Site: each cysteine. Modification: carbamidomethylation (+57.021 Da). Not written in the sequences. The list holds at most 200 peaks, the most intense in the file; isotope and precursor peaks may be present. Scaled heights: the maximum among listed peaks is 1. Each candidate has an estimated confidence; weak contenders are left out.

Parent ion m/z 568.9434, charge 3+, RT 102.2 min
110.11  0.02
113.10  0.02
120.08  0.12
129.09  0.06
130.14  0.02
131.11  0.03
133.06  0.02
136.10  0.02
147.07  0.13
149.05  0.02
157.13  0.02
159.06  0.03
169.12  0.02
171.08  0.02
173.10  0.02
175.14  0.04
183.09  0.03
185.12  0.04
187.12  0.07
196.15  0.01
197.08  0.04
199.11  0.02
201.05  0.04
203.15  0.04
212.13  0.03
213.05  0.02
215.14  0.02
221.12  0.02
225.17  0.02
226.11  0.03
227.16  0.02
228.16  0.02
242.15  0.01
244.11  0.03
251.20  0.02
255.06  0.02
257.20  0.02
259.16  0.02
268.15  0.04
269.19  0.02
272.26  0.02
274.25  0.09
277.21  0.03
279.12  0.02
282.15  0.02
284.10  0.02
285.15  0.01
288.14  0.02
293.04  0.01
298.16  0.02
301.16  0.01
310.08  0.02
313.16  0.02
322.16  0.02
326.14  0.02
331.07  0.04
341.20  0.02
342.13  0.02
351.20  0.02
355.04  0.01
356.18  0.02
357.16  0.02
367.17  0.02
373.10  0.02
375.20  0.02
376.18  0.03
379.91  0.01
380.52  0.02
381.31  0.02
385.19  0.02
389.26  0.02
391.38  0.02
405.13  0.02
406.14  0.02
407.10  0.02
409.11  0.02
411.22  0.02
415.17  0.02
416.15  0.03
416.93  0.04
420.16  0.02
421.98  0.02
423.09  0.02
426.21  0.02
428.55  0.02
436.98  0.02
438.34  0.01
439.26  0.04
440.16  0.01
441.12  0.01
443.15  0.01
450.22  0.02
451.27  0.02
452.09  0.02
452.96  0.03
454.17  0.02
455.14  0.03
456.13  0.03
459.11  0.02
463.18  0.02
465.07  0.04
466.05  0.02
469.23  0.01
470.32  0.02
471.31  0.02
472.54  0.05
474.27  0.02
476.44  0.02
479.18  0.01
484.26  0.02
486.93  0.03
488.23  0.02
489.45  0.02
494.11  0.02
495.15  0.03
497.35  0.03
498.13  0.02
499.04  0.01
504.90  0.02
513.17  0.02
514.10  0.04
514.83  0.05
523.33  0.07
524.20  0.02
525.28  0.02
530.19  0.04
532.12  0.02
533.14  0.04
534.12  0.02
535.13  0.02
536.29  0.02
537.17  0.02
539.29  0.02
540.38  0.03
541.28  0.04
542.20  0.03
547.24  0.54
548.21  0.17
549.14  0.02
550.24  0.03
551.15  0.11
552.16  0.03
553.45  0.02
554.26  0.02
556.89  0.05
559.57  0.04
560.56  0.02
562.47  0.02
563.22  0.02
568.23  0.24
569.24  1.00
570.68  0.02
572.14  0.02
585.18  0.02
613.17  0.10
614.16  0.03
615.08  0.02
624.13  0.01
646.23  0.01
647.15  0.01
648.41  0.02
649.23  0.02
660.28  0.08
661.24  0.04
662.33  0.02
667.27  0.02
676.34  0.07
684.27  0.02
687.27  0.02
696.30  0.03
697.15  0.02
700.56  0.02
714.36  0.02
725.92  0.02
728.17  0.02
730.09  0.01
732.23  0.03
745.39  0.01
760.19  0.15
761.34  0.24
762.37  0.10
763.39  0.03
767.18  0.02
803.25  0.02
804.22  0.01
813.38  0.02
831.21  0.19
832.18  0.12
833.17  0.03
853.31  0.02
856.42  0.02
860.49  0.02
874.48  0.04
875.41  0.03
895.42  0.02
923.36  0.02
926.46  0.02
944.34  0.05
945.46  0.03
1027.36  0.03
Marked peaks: 547.24 = y4 | 761.34 = y6 | 831.21 = b7 | 548.21 = y4 isotope | 760.19 = b6 | 120.08 = imm F | 832.18 = b7 isotope | 613.17 = b5 | 762.37 = y6 isotope | 274.25 = y4 2+ | 660.28 = y5 | 523.33 = b9 2+ | 472.54 = b8 2+ | 944.34 = b8 | 661.24 = y5 isotope | 874.48 = y7 | 614.16 = b5 isotope | 450.22 = y3 | 322.16 = y2
Best candidate: HCEDAFALTIPQFR
Est. probability: 99%
Calculated monoisotopic mass: 1703.8090 Da
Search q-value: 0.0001
Source protein: Pikachurin (Egflam, Q4VBE4)
Residues: 600-613
Order taken from the database: H1-A5, F13-R14

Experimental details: Sampled organism(s): Mus musculus. Sample conditions: material: foetal testis; time: embryonic day 16.5; genotype: Spocd1 HA-tagged (Spocd1HA/+); treatment: benzonase; extract: anti-HA immunoprecipitation. The protease here was trypsin. Spectra were recorded on Orbitrap Fusion Lumos using HCD fragmentation. Fragment tolerance: 0.5 m/z.